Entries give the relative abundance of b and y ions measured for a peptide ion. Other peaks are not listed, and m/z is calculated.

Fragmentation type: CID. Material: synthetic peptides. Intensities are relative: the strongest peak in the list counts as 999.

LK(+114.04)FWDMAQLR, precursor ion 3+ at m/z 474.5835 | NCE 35
175.119   80 "y1"
208.634   60 "y3^2+"
244.153   200 "y4^2+"
288.203   280 "y2"
309.673   360 "y5^2+"
345.192   110 "b4^2+"
356.229   90 "b2"
367.187   90 "y6^2+"
402.706   430 "b5^2+"
416.262   999 "y3"
460.226   250 "y7^2+"
468.226   509 "b6^2+"
487.299   949 "y4"
503.744   699 "b7^2+"
533.761   120 "y8^2+"
567.774   210 "b8^2+"
618.339   230 "y5"
624.316   70 "b9^2+"
654.830   30 "y9^2+"
689.377   120 "b4"
733.366   50 "y6"
804.404   310 "b5"
935.444   70 "b6"

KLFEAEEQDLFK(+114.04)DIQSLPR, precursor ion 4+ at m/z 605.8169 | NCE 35
236.648   10 "y4^2+"
242.186   30 "b2"
272.172   190 "y2"
300.677   110 "y5^2+"
357.219   70 "y6^2+"
359.692   20 "b6^2+"
385.256   150 "y3"
389.255   50 "b3"
406.559   20 "y9^3+"
414.732   60 "y7^2+"
424.213   70 "b7^2+"
444.254   50 "y10^3+"
472.288   839 "y4"
482.596   20 "y11^3+"
488.243   180 "b8^2+"
518.297   90 "b4"
525.283   110 "y12^3+"
531.603   40 "b12^3+"
535.801   280 "y8^2+"
545.756   270 "b9^2+"
568.297   60 "y13^3+"
569.946   100 "b13^3+"
589.334   160 "b5"
600.346   310 "y5"
634.990   40 "y15^3+"
650.327   40 "b15^3+"
665.878   330 "y10^2+"
675.832   190 "b11^2+"
678.004   30 "y16^3+"
679.337   170 "b16^3+"
713.430   50 "y6"
717.032   30 "b17^3+"
718.377   150 "b6"
723.391   280 "y11^2+"
727.027   10 "y17^3+"
764.722   10 "y18^3+"
787.420   100 "y12^2+"
796.901   270 "b12^2+"
828.457   110 "y7"
847.420   120 "b7"
851.942   30 "y13^2+"
854.415   999 "b13^2+"
910.957   150 "b14^2+"
975.478   90 "b8"
1018.502   40 "b16^2+"
1090.505   80 "b9"
1203.589   10 "b10"
1350.658   10 "b11"

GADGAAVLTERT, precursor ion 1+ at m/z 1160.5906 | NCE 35
655.341   10 "b8"
917.505   999 "y9"
1032.532   40 "y10"
1041.532   90 "b11"

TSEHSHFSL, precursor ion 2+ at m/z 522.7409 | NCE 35
189.087   30 "b2"
219.134   190 "y2"
340.143   20 "b6^2+"
364.180   30 "y6^2+"
366.202   120 "y3"
413.678   430 "b7^2+"
428.701   70 "y7^2+"
455.188   60 "b4"
457.194   999 "b8^2+"
472.217   110 "y8^2+"
503.261   40 "y4"
542.221   30 "b5"
590.293   100 "y5"
679.279   270 "b6"
727.352   120 "y6"
826.348   280 "b7"
856.395   80 "y7"
913.380   30 "b8"

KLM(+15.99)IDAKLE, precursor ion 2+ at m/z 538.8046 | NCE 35
242.186   49 "b2"
261.145   378 "y2"
389.239   110 "y3"
408.736   49 "b7^2+"
460.277   463 "y4"
465.278   999 "b8^2+"
474.757   134 "y8^2+"
502.306   73 "b4"
575.304   97 "y5"
617.333   524 "b5"
688.388   390 "y6"
816.465   743 "b7"
835.423   183 "y7"
929.549   85 "b8"
948.507   207 "y8"

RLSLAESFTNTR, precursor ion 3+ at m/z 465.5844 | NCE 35
246.132   50 "y4^2+"
271.176   100 "b5^2+"
276.167   75 "y2"
319.666   150 "y5^2+"
335.698   175 "b6^2+"
357.224   50 "b3"
363.182   225 "y6^2+"
379.214   375 "b7^2+"
390.210   300 "y3"
427.704   75 "y7^2+"
452.748   450 "b8^2+"
470.309   200 "b4"
491.257   999 "y4"
503.272   275 "b9^2+"
541.346   375 "b5"
560.293   75 "b10^2+"
610.817   50 "b11^2+"
619.822   175 "y11^2+"
638.326   200 "y5"
670.388   425 "b6"
725.358   125 "y6"
757.420   200 "b7"
904.489   50 "b8"

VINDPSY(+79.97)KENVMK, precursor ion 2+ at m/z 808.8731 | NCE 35
278.153   100 "y2"
327.203   80 "b3"
377.222   60 "y3"
442.230   240 "b4"
491.265   90 "y4"
539.282   50 "b5"
588.262   999 "y9^2+"
620.307   130 "y5"
645.775   150 "y10^2+"
670.300   50 "b11^2+"
702.797   659 "y11^2+"
735.820   50 "b12^2+"
748.402   80 "y6"
759.339   420 "y12^2+"
869.344   60 "b7"
991.432   40 "y7"
997.439   10 "b8"
1078.464   70 "y8"
1126.482   80 "b9"
1175.517   769 "y9"
1240.525   40 "b10"
1290.544   90 "y10"
1339.593   130 "b11"
1404.587   60 "y11"
1470.633   60 "b12"

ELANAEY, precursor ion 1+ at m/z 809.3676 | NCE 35
311.124   20 "y2"
314.171   30 "b3"
382.161   50 "y3"
428.214   90 "b4"
496.204   110 "y4"
499.251   380 "b5"
567.241   110 "y5"
628.294   999 "b6"